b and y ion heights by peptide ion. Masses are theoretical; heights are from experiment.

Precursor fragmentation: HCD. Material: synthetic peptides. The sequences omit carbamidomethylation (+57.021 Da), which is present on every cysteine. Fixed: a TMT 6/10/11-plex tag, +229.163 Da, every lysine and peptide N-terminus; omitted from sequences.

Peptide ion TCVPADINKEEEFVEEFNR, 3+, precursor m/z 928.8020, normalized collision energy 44
* 175.119 [41%] "y1"
* 289.162 [9%] "y2"
* 331.218 [44%] "b1"
* 436.230 [24%] "y3"
* 491.249 [100%] "b2"
* 565.273 [22%] "y4"
* 590.317 [44%] "b3"
* 694.315 [8%] "y5"
* 758.407 [6%] "b5"
* 793.384 [4%] "y6"
* 858.456 [5%] "b11^2+"
* 873.434 [36%] "b6"
* 922.977 [4%] "b12^2+"
* 940.452 [14%] "y7"
* 1069.495 [11%] "y8"
* 1100.561 [6%] "b8"
* 1198.537 [13%] "y9"
* 1327.580 [8%] "y10"

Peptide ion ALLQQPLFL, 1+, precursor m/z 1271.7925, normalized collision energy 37
* 279.170 [8%] "y2"
* 301.207 [70%] "b1"
* 414.291 [100%] "b2"
* 489.307 [3%] "y4"
* 527.375 [71%] "b3"
* 655.434 [57%] "b4"
* 783.493 [24%] "b5"
* 880.545 [1%] "b6"
* 993.629 [2%] "b7"

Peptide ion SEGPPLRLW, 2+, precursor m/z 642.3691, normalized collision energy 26
* 205.097 [11%] "y1"
* 317.202 [16%] "b1"
* 318.181 [9%] "y2"
* 446.245 [53%] "b2"
* 483.782 [100%] "b7^2+"
* 484.272 [29%] "y8^2+"
* 503.266 [32%] "b3"
* 540.324 [54%] "b8^2+"
* 600.319 [12%] "b4"
* 781.472 [29%] "y6"
* 810.456 [22%] "b6"
* 838.493 [75%] "y7"
* 967.536 [17%] "y8"

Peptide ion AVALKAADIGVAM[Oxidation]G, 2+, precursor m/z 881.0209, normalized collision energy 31
* 223.075 [13%] "y2"
* 294.112 [17%] "y3"
* 301.207 [13%] "b1"
* 393.180 [2%] "y4"
* 400.276 [12%] "b2"
* 450.202 [4%] "y5"
* 542.368 [10%] "b7^2+"
* 563.286 [3%] "y6"
* 584.397 [6%] "b4"
* 599.882 [100%] "b8^2+"
* 656.424 [25%] "b9^2+"
* 684.934 [53%] "b10^2+"
* 734.469 [63%] "b11^2+"
* 769.987 [52%] "b12^2+"
* 843.505 [12%] "b13^2+"
* 941.655 [3%] "b5"
* 1012.692 [2%] "b6"
* 1083.729 [2%] "b7"
* 1177.645 [1%] "y10"
* 1198.756 [6%] "b8"
* 1311.840 [3%] "b9"
* 1361.766 [1%] "y12"
* 1368.861 [2%] "b10"
* 1467.930 [2%] "b11"

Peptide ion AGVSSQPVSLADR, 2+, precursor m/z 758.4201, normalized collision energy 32
* 175.119 [100%] "y1"
* 290.146 [4%] "y2"
* 301.207 [31%] "b1"
* 358.229 [23%] "b2"
* 361.183 [6%] "y3"
* 457.297 [34%] "b3"
* 474.267 [5%] "y4"
* 544.329 [16%] "b4"
* 561.299 [10%] "y5"
* 631.361 [14%] "b5"
* 660.367 [2%] "y6"
* 757.420 [30%] "y7"
* 759.420 [67%] "b6"
* 856.473 [2%] "b7"
* 885.479 [6%] "y8"
* 955.541 [14%] "b8"
* 972.511 [10%] "y9"
* 1042.573 [9%] "b9"
* 1059.543 [27%] "y10"
* 1155.657 [4%] "b10"
* 1158.611 [5%] "y11"
* 1215.633 [23%] "y12"
* 1226.694 [3%] "b11"
* 1341.721 [27%] "b12"

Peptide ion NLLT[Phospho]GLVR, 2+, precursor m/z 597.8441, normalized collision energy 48
* 175.119 [100%] "y1"
* 274.187 [12%] "y2"
* 344.213 [74%] "b1"
* 387.271 [5%] "y3"
* 444.293 [17%] "y4"
* 457.297 [57%] "b2"
* 570.381 [17%] "b3"

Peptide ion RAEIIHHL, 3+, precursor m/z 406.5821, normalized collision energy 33
* 132.102 [3%] "y1"
* 193.639 [2%] "b1^2+"
* 269.161 [35%] "y2"
* 293.679 [19%] "b3^2+"
* 350.221 [16%] "b4^2+"
* 386.271 [1%] "b1"
* 406.220 [3%] "y3"
* 406.763 [45%] "b5^2+"
* 475.293 [100%] "b6^2+"
* 519.304 [2%] "y4"
* 543.822 [3%] "b7^2+"
* 586.351 [10%] "b3"
* 699.435 [17%] "b4"
* 812.519 [43%] "b5"
* 949.578 [6%] "b6"

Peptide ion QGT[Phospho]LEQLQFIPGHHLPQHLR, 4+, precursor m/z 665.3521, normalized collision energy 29
* 120.081 [4%] "Imm-F"
* 175.119 [5%] "y1"
* 288.203 [2%] "y2"
* 358.229 [1%] "b1"
* 397.888 [4%] "y10^3+"
* 415.250 [3%] "b2"
* 425.262 [2%] "y3"
* 435.583 [2%] "y11^3+"
* 450.762 [3%] "y7^2+"
* 519.291 [7%] "y8^2+"
* 547.802 [2%] "y9^2+"
* 564.986 [3%] "y14^3+"
* 596.328 [100%] "y10^2+"
* 607.673 [2%] "y15^3+"
* 650.373 [27%] "y5"
* 652.870 [27%] "y11^2+"
* 709.348 [7%] "b4"
* 726.405 [47%] "y12^2+"
* 763.457 [8%] "y6"
* 790.434 [29%] "y13^2+"
* 838.391 [18%] "b5"
* 846.976 [23%] "y14^2+"
* 900.516 [7%] "y7"
* 911.005 [4%] "y15^2+"
* 966.450 [22%] "b6"
* 1079.534 [5%] "b7"
* 1191.649 [10%] "y10"

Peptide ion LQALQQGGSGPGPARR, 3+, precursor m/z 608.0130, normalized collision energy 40
* 175.119 [36%] "y1"
* 250.159 [4%] "y4^2+"
* 278.669 [1%] "y5^2+"
* 327.196 [11%] "y6^2+"
* 331.220 [1%] "y2"
* 343.254 [18%] "b1"
* 355.706 [9%] "y7^2+"
* 399.222 [4%] "y8^2+"
* 427.733 [4%] "y9^2+"
* 456.244 [6%] "y10^2+"
* 471.313 [45%] "b2"
* 499.310 [3%] "y4"
* 520.273 [4%] "y11^2+"
* 542.350 [100%] "b3"
* 556.331 [3%] "y5"
* 584.302 [4%] "y12^2+"
* 640.845 [4%] "y13^2+"
* 653.384 [6%] "y6"
* 655.434 [58%] "b4"
* 676.363 [8%] "y14^2+"
* 710.406 [5%] "y7"
* 740.392 [10%] "y15^2+"
* 783.493 [27%] "b5"
* 797.438 [7%] "y8"
* 824.460 [11%] "b15^2+"
* 854.459 [3%] "y9"
* 911.481 [9%] "y10"
* 968.573 [2%] "b7"
* 1025.594 [2%] "b8"
* 1039.539 [4%] "y11"
* 1112.626 [2%] "b9"
* 1167.598 [2%] "y12"
* 1169.648 [3%] "b10"
* 1491.812 [1%] "b14"

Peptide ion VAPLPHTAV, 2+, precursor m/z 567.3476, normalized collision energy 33
* 290.171 [3%] "y3"
* 329.239 [6%] "b1"
* 400.276 [15%] "b2"
* 422.766 [48%] "b6^2+"
* 427.230 [3%] "y4"
* 473.290 [48%] "b7^2+"
* 497.328 [5%] "b3"
* 508.808 [18%] "b8^2+"
* 524.283 [11%] "y5"
* 610.413 [100%] "b4"
* 707.465 [3%] "b5"
* 844.524 [4%] "b6"

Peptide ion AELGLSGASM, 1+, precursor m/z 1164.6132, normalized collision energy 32
* 237.090 [2%] "y2"
* 301.207 [24%] "b1"
* 430.250 [81%] "b2"
* 543.334 [54%] "b3"
* 600.355 [100%] "b4"
* 713.440 [79%] "b5"
* 735.371 [2%] "y8"
* 800.472 [51%] "b6"
* 857.493 [48%] "b7"
* 864.413 [1%] "y9"
* 928.530 [53%] "b8"
* 1015.562 [27%] "b9"

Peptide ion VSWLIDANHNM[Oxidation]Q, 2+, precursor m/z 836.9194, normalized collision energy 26
* 294.112 [9%] "y2"
* 329.239 [20%] "b1"
* 408.155 [24%] "y3"
* 416.271 [7%] "b2"
* 545.214 [27%] "y4"
* 602.350 [13%] "b3"
* 633.346 [32%] "b9^2+"
* 659.257 [12%] "y5"
* 690.367 [100%] "b10^2+"
* 715.434 [26%] "b4"
* 730.294 [36%] "y6"
* 763.885 [96%] "b11^2+"
* 845.321 [19%] "y7"
* 943.545 [71%] "b6"
* 958.405 [13%] "y8"
* 1014.582 [29%] "b7"
* 1071.489 [7%] "y9"
* 1128.625 [62%] "b8"
* 1257.568 [7%] "y10"
* 1265.684 [36%] "b9"
* 1344.600 [13%] "y11"
* 1379.727 [11%] "b10"